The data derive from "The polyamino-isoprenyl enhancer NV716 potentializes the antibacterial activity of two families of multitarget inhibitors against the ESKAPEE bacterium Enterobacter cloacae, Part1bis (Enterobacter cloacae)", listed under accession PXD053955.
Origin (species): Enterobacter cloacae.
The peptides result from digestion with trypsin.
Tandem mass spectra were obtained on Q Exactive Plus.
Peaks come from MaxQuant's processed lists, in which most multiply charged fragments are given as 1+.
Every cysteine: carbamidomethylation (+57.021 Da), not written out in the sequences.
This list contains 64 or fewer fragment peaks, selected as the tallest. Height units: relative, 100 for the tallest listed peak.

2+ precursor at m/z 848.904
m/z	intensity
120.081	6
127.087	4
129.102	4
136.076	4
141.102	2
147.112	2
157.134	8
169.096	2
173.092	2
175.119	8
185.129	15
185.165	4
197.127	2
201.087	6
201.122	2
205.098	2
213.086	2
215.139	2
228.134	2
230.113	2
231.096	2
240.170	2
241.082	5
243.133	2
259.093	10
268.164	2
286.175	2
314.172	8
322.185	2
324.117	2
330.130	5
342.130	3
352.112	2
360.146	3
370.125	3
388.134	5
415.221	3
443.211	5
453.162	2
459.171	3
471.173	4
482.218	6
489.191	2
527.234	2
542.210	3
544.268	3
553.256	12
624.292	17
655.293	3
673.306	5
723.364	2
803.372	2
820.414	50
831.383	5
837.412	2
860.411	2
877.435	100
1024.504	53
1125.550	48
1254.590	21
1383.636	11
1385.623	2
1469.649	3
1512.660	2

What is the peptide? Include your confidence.
LAEEETFGPVAACFR
Estimated probability: 99%

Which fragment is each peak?
120.08 immonium F
157.13 a2
173.09 int(AE-CO)
175.12 y1
185.13 b2
197.13 int(PV)
201.09 int(AE)
205.10 int(FG)
213.09 int(ET-H2O)
231.10 int(ET)
241.08 int(EE-H2O)
259.09 int(EE)
268.16 int(PVA)
286.18 a3
314.17 b3
322.19 y2
330.13 int(AEE)
370.13 int(EEE-H2O)
388.13 int(EEE)
415.22 a4
443.21 b4
459.17 int(AEEE)
482.22 y3
553.26 y4
624.29 y5
655.29 b6-H2O
673.31 b6
723.36 y6
820.41 y7
860.41 y8-NH3
877.44 y8
1024.50 y9
1125.55 y10
1254.59 y11
1383.64 y12